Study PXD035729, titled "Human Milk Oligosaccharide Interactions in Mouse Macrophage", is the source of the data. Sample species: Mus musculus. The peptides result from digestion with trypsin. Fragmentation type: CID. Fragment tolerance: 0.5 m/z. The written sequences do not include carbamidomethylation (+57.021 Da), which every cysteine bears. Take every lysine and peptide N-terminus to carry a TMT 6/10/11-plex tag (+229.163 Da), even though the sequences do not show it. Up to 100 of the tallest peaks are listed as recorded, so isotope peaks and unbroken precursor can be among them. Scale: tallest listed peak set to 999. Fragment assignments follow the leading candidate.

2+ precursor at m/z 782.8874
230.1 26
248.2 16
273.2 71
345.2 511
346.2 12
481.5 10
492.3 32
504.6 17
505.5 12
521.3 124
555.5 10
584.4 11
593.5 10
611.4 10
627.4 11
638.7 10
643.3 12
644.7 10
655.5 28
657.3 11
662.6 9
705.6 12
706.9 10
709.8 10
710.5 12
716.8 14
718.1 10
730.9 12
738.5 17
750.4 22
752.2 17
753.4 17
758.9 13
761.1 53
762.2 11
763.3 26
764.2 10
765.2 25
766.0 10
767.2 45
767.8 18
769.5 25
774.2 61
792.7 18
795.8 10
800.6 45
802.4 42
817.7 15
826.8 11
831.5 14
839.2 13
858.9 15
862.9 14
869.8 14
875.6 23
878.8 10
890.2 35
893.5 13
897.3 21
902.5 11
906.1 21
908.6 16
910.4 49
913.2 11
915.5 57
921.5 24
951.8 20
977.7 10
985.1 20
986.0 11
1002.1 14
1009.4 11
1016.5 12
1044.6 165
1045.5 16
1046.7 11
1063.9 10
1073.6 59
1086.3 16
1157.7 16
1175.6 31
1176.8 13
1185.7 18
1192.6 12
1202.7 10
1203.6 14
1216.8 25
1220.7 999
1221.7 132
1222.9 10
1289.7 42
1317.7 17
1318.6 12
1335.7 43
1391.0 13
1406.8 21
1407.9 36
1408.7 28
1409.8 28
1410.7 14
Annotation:
- 521.3: y4
- 763.3: y6 +LE
- 910.4: y7 +F
- 1073.6: y8 +Y
- 1220.7: y9 +F
- 345.2: b1 +N[+0.9840]
- 492.3: b2 +F
- 655.5: b3 +Y
- 802.4: b4 +F
- 915.5: b5 +L
- 1044.6: b6 +E
- 1175.6: b7 +M
- 1289.7: b8 +N
- 764.2: y6 iso1
- 1045.5: b6 iso1
- 1221.7: y9 iso1
Proposed peptide: N[+0.9840]FYFLEMNTR
Confidence: very strong
Also possible: none found
Formula: C69[13C]4H106N15[15N]O20S; Calculated monoisotopic mass: 1563.7595 Da; Mass error: +0.5 ppm; Matched intensity: 61%; Bonds covered: 8 of 9; Protein: Propionyl-CoA carboxylase alpha chain, mitochondrial (Pcca, Q91ZA3); Position in protein: 340-349; Order not shown by the fragments: T9-R10